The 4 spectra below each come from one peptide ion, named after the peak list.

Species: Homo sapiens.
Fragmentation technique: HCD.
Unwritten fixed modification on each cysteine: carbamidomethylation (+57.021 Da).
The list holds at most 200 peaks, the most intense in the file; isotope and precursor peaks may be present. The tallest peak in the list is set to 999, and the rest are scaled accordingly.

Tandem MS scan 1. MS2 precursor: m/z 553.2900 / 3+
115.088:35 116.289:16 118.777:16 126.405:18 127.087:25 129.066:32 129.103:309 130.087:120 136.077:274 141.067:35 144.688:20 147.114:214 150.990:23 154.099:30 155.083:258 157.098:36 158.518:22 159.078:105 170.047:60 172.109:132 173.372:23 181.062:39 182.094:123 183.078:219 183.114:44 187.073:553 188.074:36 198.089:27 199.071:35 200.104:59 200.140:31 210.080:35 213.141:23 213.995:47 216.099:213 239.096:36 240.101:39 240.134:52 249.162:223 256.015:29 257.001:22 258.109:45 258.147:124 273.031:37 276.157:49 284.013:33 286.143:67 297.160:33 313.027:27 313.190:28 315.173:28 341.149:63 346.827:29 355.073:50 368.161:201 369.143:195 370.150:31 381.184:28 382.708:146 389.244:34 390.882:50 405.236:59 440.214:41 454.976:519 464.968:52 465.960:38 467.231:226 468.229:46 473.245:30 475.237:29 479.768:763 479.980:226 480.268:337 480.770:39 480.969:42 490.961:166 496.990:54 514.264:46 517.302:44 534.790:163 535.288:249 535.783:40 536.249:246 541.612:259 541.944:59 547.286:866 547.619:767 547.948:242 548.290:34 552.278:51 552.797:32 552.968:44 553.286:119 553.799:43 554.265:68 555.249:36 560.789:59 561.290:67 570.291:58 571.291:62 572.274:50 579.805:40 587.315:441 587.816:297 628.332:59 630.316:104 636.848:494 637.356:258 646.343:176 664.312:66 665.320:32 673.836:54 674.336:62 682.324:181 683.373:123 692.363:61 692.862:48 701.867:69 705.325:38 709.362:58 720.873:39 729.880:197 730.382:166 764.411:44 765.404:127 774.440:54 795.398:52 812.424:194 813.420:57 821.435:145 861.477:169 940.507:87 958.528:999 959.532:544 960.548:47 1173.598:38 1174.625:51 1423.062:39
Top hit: QAGEVSQPSKEQLEK (confidence 0.99)
Protein: Partner of Y14 and mago (PYM1, Q9BRP8)
Marked peaks: 129.066 internal AG; 129.103 y1-H2O; 130.087 y1-NH3; 147.114 y1; 159.078 internal GE-CO; 172.109 a2; 182.094 b2-H2O; 183.078 b2-NH3; 187.073 internal GE; 188.074 internal GE isotope; 198.089 internal SQ-H2O; 200.104 b2; 216.099 internal SQ; 240.101 b3-NH3; 258.109 internal EQ; 258.147 y2-H2O; 276.157 y2; 286.143 internal GEV; 313.190 internal PSK; 368.161 b4-H2O; 369.143 b4-NH3; 370.150 b4-NH3 isotope; 389.244 y3; 467.231 b5-H2O; 479.768 y8^2+; 480.268 y8^2+ isotope; 480.770 y8^2+ 2nd isotope; 517.302 y4; 534.790 y9-H2O^2+; 535.288 y9-NH3^2+; 547.286 precursor-H2O^3+; 547.619 precursor-H2O^3+ isotope; 553.286 precursor^3+; 555.249 b6-NH3; 570.291 internal PSKEQ; 572.274 b6; 587.315 y10^2+; 587.816 y10^2+ isotope; 628.332 y5-H2O; 636.848 y11^2+; 637.356 y11^2+ isotope; 646.343 y5; 682.324 b7-H2O; 683.373 internal PSKEQL; 692.363 y12-H2O^2+; 692.862 y12-H2O^2+ isotope; 720.873 y13-H2O^2+; 729.880 y13^2+; 730.382 y13^2+ isotope; 765.404 y14^2+; 774.440 y6; 861.477 y7; 940.507 y8-H2O; 958.528 y8; 959.532 y8 isotope

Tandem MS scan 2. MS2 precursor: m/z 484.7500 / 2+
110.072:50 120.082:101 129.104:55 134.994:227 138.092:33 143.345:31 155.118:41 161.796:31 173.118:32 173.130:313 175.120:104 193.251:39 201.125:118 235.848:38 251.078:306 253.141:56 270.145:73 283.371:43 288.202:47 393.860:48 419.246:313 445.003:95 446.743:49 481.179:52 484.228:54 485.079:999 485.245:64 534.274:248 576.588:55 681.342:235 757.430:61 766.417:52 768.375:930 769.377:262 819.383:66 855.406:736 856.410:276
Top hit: LSSFDMLR (confidence 0.99)
Protein: Non-structural maintenance of chromosomes element 4 homolog A (NSMCE4A, Q9NXX6)
Marked peaks: 120.082 immonium F; 173.130 a2; 175.120 y1; 201.125 b2; 270.145 b3-H2O; 288.202 y2; 419.246 y3; 481.179 internal SFDM; 534.274 y4; 681.342 y5; 768.375 y6; 769.377 y6 isotope; 855.406 y7; 856.410 y7 isotope

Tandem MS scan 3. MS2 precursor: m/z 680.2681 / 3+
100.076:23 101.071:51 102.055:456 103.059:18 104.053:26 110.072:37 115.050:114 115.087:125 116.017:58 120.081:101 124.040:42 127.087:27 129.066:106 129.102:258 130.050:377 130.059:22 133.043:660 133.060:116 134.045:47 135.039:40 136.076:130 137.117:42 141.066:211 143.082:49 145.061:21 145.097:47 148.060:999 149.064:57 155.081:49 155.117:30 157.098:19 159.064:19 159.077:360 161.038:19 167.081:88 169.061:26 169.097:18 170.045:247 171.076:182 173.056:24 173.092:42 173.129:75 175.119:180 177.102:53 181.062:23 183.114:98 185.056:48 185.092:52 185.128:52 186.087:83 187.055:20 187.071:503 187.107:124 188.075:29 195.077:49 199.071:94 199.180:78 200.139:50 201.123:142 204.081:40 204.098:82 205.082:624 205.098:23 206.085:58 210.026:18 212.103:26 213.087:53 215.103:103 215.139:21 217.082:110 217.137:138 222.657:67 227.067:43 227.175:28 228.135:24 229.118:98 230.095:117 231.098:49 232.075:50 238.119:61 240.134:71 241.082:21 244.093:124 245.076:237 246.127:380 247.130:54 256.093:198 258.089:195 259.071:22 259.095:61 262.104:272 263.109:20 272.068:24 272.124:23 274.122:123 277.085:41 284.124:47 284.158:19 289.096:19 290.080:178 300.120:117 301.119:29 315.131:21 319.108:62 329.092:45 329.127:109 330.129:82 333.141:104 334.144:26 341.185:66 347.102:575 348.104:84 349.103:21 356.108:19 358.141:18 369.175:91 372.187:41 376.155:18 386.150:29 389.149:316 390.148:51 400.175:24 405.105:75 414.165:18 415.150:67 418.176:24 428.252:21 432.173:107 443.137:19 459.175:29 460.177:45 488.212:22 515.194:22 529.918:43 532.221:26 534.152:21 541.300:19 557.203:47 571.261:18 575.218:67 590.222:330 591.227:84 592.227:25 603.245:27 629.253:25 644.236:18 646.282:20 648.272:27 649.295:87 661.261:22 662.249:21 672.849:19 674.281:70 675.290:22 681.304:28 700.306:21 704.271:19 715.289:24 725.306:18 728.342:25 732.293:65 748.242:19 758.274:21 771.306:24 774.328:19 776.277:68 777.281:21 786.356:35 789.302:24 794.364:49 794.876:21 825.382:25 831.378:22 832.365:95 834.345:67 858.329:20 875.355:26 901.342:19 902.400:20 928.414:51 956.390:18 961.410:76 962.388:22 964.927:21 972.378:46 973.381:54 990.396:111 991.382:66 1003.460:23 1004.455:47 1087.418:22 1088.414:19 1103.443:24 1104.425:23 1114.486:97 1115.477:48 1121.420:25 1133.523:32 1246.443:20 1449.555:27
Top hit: GECIDVDECEKNPCAGGE (confidence 0.99)
Protein: Fibrillin-1 (FBN1, P35555)
Marked peaks: 102.055 immonium E; 103.059 immonium E isotope; 130.050 y1-H2O; 133.043 immonium C(cam); 134.045 immonium C(cam) isotope; 148.060 y1; 149.064 y1 isotope; 159.077 a2; 169.061 b2-H2O; 186.087 internal AGG; 187.071 b2; 188.075 b2 isotope; 205.082 y2; 206.085 y2 isotope; 244.093 y3-H2O; 262.104 y3; 263.109 y3 isotope; 289.096 internal CAG; 315.131 y4-H2O; 319.108 a3; 329.092 b3-H2O; 329.127 internal PCA; 330.129 internal DVD; 333.141 y4; 334.144 y4 isotope; 347.102 b3; 348.104 b3 isotope; 372.187 internal EKN; 386.150 internal PCAG; 389.149 internal CID; 390.148 internal CID isotope; 405.105 internal DEC; 418.176 internal CEK; 459.175 internal DVDE; 532.221 internal CEKN; 534.152 internal DECE; 557.203 b5-H2O; 575.218 b5; 590.222 y6; 591.227 y6 isotope; 592.227 y6 2nd isotope; 646.282 a6; 661.261 y17^3+; 674.281 b6; 675.290 b6 isotope; 704.271 y7; 771.306 b7-H2O; 789.302 b7; 832.365 y8; 961.410 y9; 991.382 y17^2+; 1449.555 b12

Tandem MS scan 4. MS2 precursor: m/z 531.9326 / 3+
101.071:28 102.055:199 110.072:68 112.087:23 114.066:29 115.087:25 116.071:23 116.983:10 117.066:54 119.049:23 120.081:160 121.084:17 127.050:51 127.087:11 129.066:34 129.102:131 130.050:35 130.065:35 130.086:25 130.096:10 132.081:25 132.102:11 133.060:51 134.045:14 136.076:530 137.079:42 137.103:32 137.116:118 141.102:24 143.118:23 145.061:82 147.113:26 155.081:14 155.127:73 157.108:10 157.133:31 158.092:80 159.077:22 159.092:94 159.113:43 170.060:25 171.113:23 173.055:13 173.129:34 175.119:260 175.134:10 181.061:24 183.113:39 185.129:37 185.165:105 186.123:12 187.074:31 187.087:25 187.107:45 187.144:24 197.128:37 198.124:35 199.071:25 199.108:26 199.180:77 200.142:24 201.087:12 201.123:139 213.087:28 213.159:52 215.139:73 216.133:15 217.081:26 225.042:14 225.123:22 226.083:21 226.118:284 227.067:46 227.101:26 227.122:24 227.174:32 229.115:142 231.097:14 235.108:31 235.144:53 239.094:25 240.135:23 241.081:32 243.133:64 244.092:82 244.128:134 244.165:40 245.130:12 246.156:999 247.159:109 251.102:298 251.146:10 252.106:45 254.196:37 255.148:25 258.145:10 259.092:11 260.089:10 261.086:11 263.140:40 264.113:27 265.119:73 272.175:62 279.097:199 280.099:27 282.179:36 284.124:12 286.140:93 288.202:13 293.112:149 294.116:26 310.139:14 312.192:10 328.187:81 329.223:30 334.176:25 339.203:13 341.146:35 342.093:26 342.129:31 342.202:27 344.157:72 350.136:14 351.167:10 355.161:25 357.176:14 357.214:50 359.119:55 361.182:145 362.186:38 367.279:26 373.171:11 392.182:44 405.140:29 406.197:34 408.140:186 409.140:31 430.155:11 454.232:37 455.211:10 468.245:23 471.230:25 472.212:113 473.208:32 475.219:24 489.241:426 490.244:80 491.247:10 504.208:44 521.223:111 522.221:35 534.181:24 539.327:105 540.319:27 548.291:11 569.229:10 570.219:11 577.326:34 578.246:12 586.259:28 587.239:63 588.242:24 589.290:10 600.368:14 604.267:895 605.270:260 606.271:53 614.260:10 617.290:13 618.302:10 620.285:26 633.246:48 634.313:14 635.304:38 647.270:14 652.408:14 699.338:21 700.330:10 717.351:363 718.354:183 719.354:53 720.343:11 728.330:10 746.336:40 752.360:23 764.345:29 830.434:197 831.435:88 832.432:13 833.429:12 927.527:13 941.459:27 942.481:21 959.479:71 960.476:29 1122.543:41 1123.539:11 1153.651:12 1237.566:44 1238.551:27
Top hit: GSVIDYELIDQDAR (confidence 0.99)
Protein: Annexin A2 (ANXA2, P07355)
Marked peaks: 101.071 immonium Q; 102.055 immonium E; 112.087 immonium R-NH3; 117.066 a2; 127.050 b2-H2O; 136.076 immonium Y; 137.079 immonium Y isotope; 145.061 b2; 157.108 y1-H2O; 158.092 y1-NH3; 159.113 internal SV-CO; 175.119 y1; 185.165 internal VI-CO; 187.107 internal SV; 199.180 internal LI-CO; 213.159 internal VI; 215.139 internal EL-CO; 216.133 a3; 225.123 internal EL-H2O; 226.118 b3-H2O; 227.122 b3-H2O isotope; 227.174 internal LI; 243.133 internal EL; 244.092 internal DQ; 244.128 b3; 245.130 b3 isotope; 246.156 y2; 247.159 y2 isotope; 251.102 internal DY-CO; 252.106 internal DY-CO isotope; 265.119 internal YE-CO; 279.097 internal DY; 280.099 internal DY isotope; 293.112 internal YE; 294.116 internal YE isotope; 328.187 internal VID; 339.203 b4-H2O; 342.202 internal LID; 344.157 y3-NH3; 357.176 internal IDQ; 357.214 b4; 359.119 internal DQD; 361.182 y3; 362.186 y3 isotope; 392.182 internal IDY; 406.197 internal YEL; 408.140 internal DYE; 409.140 internal DYE isotope; 430.155 internal DQDA; 454.232 b5-H2O; 471.230 y4-H2O; 472.212 y4-NH3; 489.241 y4; 490.244 y4 isotope; 491.247 internal VIDY; 521.223 internal IDYE; 586.259 y5-H2O; 587.239 y5-NH3; 588.242 y5-NH3 isotope; 604.267 y5; 605.270 y5 isotope; 606.271 y5 2nd isotope; 617.290 b6-H2O; 635.304 b6; 699.338 y6-H2O; 700.330 y6-NH3; 717.351 y6; 718.354 y6 isotope; 719.354 y6 2nd isotope; 746.336 b7-H2O; 764.345 b7; 830.434 y7; 831.435 y7 isotope; 832.432 y7 2nd isotope; 833.429 y7 3rd isotope; 941.459 y8-H2O; 959.479 y8; 960.476 y8 isotope; 1122.543 y9; 1123.539 y9 isotope; 1237.566 y10